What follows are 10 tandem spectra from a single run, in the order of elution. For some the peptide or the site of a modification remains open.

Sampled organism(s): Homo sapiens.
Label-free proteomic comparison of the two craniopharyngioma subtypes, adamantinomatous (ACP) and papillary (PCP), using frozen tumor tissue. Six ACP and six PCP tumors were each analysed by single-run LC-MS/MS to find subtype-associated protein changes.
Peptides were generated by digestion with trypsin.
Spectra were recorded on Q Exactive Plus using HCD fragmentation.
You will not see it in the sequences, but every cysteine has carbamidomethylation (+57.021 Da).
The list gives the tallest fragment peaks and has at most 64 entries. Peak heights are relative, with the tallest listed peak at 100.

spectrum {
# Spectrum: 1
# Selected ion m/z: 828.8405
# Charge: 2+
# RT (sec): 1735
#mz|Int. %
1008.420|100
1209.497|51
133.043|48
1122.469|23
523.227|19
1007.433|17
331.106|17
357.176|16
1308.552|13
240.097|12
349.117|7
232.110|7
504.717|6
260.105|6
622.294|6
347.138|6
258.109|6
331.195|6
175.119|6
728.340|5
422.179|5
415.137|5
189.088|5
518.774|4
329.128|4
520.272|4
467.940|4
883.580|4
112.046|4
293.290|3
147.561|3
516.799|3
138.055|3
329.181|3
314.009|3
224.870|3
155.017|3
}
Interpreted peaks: y_1 +R at 175.119 | y_3 +CS at 422.179 | y_4 +T at 523.227 | y_5 +V at 622.294 | y_8 +PCQ[+0.9840] at 1008.420 | y_8++ at 504.717 | y_9 +N at 1122.469 | y_10 +S at 1209.497 | y_11 +V at 1308.552 | b_2 +TS at 189.088 | b_3 +C at 349.117 | b_3-H2O at 331.106 | internal CV-CO at 232.110 | internal CV at 260.105 | internal SCV-H2O at 329.128 | internal SCV at 347.138 | immonium C(cam) at 133.043
Best hit: TSCVSNPCQ[+0.9840]VTCSR
Estimated confidence: 90%
Other candidates: TSCVSN[+0.9840]PCQVTCSR 5%
These differ only in where the modification sits.
Error: -2.2 ppm
Bonds covered: 9 of 13
Observed mass: 1655.666 Da

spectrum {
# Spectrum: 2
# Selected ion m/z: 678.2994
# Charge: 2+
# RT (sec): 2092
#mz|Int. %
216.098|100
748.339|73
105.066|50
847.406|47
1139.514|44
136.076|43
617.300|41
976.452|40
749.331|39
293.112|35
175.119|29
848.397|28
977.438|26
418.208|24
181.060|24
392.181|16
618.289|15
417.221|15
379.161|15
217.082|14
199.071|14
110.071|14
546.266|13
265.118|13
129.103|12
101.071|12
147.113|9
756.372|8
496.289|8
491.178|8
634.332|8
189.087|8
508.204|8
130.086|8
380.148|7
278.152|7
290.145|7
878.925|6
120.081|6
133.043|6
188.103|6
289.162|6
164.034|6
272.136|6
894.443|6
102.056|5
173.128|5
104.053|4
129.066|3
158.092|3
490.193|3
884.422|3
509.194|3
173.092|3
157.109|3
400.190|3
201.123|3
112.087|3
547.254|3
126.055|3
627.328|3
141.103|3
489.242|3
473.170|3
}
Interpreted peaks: y_1 +R at 175.119 | y_2 +N at 289.162 | y_3 +Q at 417.221 | y_4 +E at 546.266 | y_5 +A at 617.300 | y_6 +M at 748.339 | y_7 +V at 847.406 | y_8 +E at 976.452 | y_9 +Y at 1139.514 | b_2 +SQ at 216.098 | b_3 +Y at 379.161 | b_4 +E at 508.204 | y_1-H2O at 157.109 | y_1-NH3 at 158.092 | y_2-NH3 at 272.136 | y_3-NH3 at 400.190 | b_2-NH3 at 199.071 | b_4-H2O at 490.193 | b_4-NH3 at 491.178 | a_2 at 188.103 | internal YE-CO at 265.118 | internal YE at 293.112 | internal YEV at 392.181 | immonium Q at 101.071 | immonium E at 102.056 | immonium M at 104.053 | immonium R-NH3 at 112.087 | immonium Y at 136.076
Best hit: SQYEVMAEQNR via the M+1 peak
Estimated confidence: 85%
Other candidates: SQ[+0.9840]YEVMAEQNR 5%
Bonds covered: 9 of 10
Observed mass: 1354.584 Da (M+1 peak)

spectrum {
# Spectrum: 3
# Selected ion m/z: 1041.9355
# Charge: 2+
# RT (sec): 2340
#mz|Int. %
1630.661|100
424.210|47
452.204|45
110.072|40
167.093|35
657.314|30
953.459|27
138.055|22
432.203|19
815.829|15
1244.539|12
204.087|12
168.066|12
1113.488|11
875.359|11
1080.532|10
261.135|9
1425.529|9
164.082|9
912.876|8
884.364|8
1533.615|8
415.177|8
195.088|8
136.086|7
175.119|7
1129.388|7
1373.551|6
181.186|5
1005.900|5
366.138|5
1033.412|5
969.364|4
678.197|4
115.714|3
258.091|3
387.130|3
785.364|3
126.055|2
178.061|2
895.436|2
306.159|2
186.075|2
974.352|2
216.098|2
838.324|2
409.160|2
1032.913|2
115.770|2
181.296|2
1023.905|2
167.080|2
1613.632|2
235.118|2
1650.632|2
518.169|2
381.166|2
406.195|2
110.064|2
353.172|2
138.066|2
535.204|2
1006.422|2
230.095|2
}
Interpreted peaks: y_1 +R at 175.119 | y_3 +PC at 432.203 | y_5 +PQ at 657.314 | y_6 +Q at 785.364 | y_8 +PA at 953.459 | y_9 +C at 1113.488 | y_10 +M at 1244.539 | y_11 +E at 1373.551 | y_12 +C at 1533.615 | y_13 +P at 1630.661 | y_13++ at 815.829 | y_14++ +H at 884.364 | y_15++ +G at 912.876 | y_16++ +W at 1005.900 | b_4 at 452.204 | b_7 +PCE at 838.324 | b_8 +M at 969.364 | b_9 +C at 1129.388 | b_12 +PAQ at 1425.529 | b_14 +PQ at 1650.632 | y_3-NH3 at 415.177 | y_13-NH3 at 1613.632 | y_14-H2O++ at 875.359 | a_4 at 424.210 | precursor-NH3++ at 1032.913 | internal GH-CO at 167.093 | internal GH at 195.088 | internal PC-CO at 230.095 | internal HP at 235.118 | internal PC at 258.091 | internal WGH at 381.166 | internal PCE at 387.130 | internal PCEM at 518.169 | immonium H at 110.072 | precursor-NH3++ M+1 at 1033.412
Best hit: AWGHPCEMCPAQPQPCR via the M+1 peak
Estimated confidence: 99%
Bonds covered: 13 of 16
Observed mass: 2081.856 Da (M+1 peak)

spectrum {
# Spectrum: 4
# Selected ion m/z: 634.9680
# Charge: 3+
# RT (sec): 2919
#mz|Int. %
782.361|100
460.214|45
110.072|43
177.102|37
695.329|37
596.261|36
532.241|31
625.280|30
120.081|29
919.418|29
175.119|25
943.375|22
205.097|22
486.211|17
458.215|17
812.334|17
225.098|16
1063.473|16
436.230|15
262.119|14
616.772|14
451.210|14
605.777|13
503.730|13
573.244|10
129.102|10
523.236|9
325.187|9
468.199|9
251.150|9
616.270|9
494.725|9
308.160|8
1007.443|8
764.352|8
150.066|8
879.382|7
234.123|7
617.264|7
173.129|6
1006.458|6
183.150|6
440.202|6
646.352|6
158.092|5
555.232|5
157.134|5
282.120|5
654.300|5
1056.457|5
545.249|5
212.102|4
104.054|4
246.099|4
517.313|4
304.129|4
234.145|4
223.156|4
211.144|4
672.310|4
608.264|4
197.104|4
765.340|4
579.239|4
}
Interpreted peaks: no assignments
Best hit: unassigned
Observed mass: 1901.882 Da

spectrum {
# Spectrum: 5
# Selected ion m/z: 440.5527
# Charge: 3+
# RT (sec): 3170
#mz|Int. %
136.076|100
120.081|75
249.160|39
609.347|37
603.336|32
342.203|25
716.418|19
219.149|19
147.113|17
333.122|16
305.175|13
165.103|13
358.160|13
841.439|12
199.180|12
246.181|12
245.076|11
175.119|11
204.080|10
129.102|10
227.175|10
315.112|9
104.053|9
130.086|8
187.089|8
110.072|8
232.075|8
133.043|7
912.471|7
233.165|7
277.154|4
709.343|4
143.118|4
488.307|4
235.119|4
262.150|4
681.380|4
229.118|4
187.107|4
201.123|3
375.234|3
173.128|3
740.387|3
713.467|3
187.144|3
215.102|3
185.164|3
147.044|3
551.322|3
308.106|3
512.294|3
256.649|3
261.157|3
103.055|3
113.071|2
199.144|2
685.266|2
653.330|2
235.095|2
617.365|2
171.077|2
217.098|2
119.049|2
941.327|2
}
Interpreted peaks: y_1 +R at 175.119 | y_2 +S at 262.150 | y_3 +L at 375.234 | y_4 +H at 512.294 | y_4++ at 256.649 | y_5 +P at 609.347 | y_5++ at 305.175 | y_6 +M at 740.387 | y_7 +T at 841.439 | y_8 +A at 912.471 | a_2 at 219.149 | internal CAT-H2O at 315.112 | internal CAT at 333.122 | immonium M at 104.053 | immonium H at 110.072 | immonium F at 120.081 | immonium C(cam) at 133.043
Best hit: VFCATMPHLSR via the M+1 peak
Estimated confidence: 99%
Bonds covered: 8 of 10
Observed mass: 1318.636 Da (M+1 peak)

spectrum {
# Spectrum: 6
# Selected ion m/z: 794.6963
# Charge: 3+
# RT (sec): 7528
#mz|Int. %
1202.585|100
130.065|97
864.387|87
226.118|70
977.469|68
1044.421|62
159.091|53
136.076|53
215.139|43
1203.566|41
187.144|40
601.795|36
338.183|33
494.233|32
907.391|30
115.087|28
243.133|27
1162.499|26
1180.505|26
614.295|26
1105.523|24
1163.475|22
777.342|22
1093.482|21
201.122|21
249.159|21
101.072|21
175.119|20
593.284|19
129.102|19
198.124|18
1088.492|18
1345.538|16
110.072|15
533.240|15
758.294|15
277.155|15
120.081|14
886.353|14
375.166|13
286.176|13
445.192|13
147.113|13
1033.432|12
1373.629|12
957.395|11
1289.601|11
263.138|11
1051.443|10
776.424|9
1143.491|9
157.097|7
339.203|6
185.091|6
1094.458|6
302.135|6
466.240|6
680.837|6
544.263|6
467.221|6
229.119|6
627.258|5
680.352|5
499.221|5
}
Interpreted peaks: y_1 +R at 175.119 | y_2 +Y at 338.183 | y_3 +E at 467.221 | y_4 +F at 614.295 | y_5 +Y at 777.342 | y_6 +S at 864.387 | y_7 +L at 977.469 | y_8 +Q at 1105.523 | y_9 +P at 1202.585 | y_9++ at 601.795 | y_10 +S at 1289.601 | b_4 at 494.233 | b_8 at 907.391 | b_9 +W at 1093.482 | b_10 +S at 1180.505 | y_8-NH3 at 1088.492 | y_8-H2O++ at 544.263 | y_9-NH3++ at 593.284 | b_8-H2O++ at 445.192 | b_10-H2O at 1162.499 | b_10-NH3 at 1163.475 | a_4 at 466.240 | internal PS-CO at 157.097 | internal PS at 185.091 | internal PQ-CO at 198.124 | internal LS at 201.122 | internal PQ at 226.118 | internal PQL at 339.203 | immonium Q at 101.072 | immonium H at 110.072 | immonium F at 120.081 | immonium Y at 136.076 | immonium W at 159.091
Best hit: LNEHPSNN[+0.9840]WSPQLSYFEYR
Estimated confidence: 50%
Other candidates: LNEHPSN[+0.9840]NWSPQLSYFEYR 35%; LN[+0.9840]EHPSNNWSPQLSYFEYR 15%
These differ only in where the modification sits.
Observed mass: 2381.067 Da

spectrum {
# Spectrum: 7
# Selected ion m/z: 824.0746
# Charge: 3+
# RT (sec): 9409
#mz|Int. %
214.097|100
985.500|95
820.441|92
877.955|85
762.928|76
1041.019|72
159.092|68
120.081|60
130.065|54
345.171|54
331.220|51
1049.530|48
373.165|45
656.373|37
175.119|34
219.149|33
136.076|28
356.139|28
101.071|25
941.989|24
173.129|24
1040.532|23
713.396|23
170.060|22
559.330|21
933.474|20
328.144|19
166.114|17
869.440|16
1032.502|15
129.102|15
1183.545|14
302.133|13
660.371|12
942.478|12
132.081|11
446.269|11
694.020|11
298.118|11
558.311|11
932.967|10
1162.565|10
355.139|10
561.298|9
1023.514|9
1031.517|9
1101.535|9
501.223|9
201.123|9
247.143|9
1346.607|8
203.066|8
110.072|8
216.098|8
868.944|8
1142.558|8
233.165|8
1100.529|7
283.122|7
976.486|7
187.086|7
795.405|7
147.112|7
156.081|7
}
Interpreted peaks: y_1 +R at 175.119 | y_2 +R at 331.220 | y_2++ at 166.114 | y_4 +LD at 559.330 | y_9++ at 558.311 | y_11++ +PV at 656.373 | y_12++ +N at 713.396 | y_13++ +V at 762.928 | y_14++ +D at 820.441 | y_15++ +N[+0.9840] at 877.955 | y_16++ +Q at 941.989 | y_17++ +S at 985.500 | y_18++ +Q at 1049.530 | b_2 +WW at 373.165 | b_3 +Q at 501.223 | y_15-H2O++ at 868.944 | y_15-NH3++ at 869.440 | y_16-NH3++ at 933.474 | y_17-H2O++ at 976.486 | y_18-H2O++ at 1040.532 | y_18-NH3++ at 1041.019 | a_2 at 345.171 | internal SL-CO at 173.129 | internal SL at 201.123 | internal QS at 216.098 | immonium Q at 101.071 | immonium W at 159.092
Best hit: WWQSQN[+0.9840]DVNPVSLQLDLDRR
Estimated confidence: 99%
Error: -0.7 ppm
Bonds covered: 12 of 19
Observed mass: 2469.202 Da

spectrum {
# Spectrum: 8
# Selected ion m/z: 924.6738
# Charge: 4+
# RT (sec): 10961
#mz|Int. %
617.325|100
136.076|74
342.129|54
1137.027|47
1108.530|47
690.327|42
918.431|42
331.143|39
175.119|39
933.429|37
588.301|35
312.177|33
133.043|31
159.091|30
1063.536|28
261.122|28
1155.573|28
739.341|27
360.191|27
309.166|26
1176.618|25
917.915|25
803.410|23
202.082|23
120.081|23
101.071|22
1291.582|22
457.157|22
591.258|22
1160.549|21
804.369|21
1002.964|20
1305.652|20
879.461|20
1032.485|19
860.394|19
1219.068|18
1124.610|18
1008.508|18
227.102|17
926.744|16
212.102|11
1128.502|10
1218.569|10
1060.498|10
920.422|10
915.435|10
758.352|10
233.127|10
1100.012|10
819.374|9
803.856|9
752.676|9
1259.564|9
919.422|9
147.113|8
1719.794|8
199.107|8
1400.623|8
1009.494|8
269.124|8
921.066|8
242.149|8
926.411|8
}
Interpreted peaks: y_1 +R at 175.119 | y_2 +H at 312.177 | y_5 +PAH at 617.325 | y_5++ at 309.166 | y_7 +SD at 819.374 | y_8 +N at 933.429 | y_9 +V at 1032.485 | y_10 +Q at 1160.549 | y_11 +M at 1291.582 | y_12++ +W at 739.341 | y_13++ +E at 803.856 | y_14 +I at 1719.794 | y_14++ at 860.394 | y_15++ +D at 917.915 | y_17++ +GL at 1002.964 | y_19++ +PN at 1108.530 | y_20++ +G at 1137.027 | y_20+++ at 758.352 | y_21++ +Y at 1218.569 | y_24+++ +PED at 926.411 | b_3 +LGC at 331.143 | b_5 +PY at 591.258 | b_6 +V at 690.327 | b_7 +L at 803.410 | b_8 +D at 918.431 | b_11 +PED at 1259.564 | y_19-NH3++ at 1100.012 | y_20-NH3++ at 1128.502 | internal PE-CO at 199.107 | internal NS at 202.082 | internal PN at 212.102 | internal PE at 227.102 | internal PY-CO at 233.127 | internal PY at 261.122 | internal GPN at 269.124 | internal DPE at 342.129 | internal PYV at 360.191 | internal DPED at 457.157 | internal PYVLD at 588.301 | immonium Q at 101.071 | immonium C(cam) at 133.043 | immonium Y at 136.076 | immonium W at 159.091 | y_24+++ M+1 at 926.744 | y_21++ M+1 at 1219.068
Best hit: LGCPYVLDPEDYGPNGLDIEWMQVNSDPAHHR via the M+1 peak
Estimated confidence: 99%
Bonds covered: 21 of 31
Observed mass: 3694.666 Da (M+1 peak)

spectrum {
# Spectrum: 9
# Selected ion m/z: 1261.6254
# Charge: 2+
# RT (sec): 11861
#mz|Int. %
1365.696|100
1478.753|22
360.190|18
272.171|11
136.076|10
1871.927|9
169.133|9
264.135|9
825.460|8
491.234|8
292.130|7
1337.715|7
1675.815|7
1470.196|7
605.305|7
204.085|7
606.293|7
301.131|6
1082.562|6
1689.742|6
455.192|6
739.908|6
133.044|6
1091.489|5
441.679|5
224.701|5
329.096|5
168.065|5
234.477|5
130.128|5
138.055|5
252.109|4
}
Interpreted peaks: y_2 +PR at 272.171 | y_7 at 825.460 | y_9 +EQ at 1082.562 | y_11 +PW at 1365.696 | y_12 +L at 1478.753 | y_15 +YMV at 1871.927 | b_2 +QY at 292.130 | b_3 +Y at 455.192 | a_2 at 264.135 | internal YPV at 360.190 | internal PVYM at 491.234 | immonium Y at 136.076
Best hit: QYYPVYMVLPWEQPQQTVPR
Estimated confidence: 90%
Error: -4.0 ppm
Bonds covered: 8 of 19
Observed mass: 2521.236 Da

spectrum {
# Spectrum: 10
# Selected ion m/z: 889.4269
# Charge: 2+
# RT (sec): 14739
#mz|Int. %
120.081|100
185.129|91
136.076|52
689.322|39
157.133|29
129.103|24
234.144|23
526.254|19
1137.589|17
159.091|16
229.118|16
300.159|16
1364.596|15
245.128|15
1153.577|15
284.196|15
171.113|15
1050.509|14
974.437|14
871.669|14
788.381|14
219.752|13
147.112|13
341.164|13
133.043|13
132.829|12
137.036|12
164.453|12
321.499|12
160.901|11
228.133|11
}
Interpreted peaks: y_1 +K at 147.112 | y_2 +S at 234.144 | y_4 +YE at 526.254 | y_5 +Y at 689.322 | y_6 +V at 788.381 | y_11 at 1364.596 | b_2 +LA at 185.129 | b_3 +V at 284.196 | y_1-H2O at 129.103 | a_2 at 157.133 | internal AV at 171.113 | internal VE at 229.118 | immonium F at 120.081 | immonium Y at 136.076 | immonium W at 159.091
Best hit: LAVEAGFDWVYYESK via the M+1 peak
Estimated confidence: 99%
Bonds covered: 8 of 14
Observed mass: 1776.839 Da (M+1 peak)